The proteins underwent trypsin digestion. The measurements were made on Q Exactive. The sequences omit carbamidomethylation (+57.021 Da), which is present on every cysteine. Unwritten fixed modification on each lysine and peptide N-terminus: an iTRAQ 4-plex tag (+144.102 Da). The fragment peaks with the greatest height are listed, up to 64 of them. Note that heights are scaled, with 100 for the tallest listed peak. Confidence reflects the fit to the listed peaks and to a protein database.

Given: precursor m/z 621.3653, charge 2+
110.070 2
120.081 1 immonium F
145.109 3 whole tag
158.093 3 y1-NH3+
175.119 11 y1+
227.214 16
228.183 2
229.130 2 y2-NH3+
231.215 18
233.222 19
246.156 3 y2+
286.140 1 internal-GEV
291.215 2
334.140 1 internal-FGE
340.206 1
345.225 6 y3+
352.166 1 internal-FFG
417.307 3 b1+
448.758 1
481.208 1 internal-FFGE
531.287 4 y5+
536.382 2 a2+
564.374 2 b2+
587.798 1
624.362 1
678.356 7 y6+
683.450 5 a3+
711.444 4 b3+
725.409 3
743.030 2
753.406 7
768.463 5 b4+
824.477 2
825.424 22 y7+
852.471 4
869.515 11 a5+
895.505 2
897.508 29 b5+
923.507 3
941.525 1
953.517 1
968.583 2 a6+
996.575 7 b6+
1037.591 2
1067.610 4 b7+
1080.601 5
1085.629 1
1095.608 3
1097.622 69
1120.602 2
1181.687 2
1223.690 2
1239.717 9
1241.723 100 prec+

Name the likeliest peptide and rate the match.
KFFGEVAR (confidence 99%)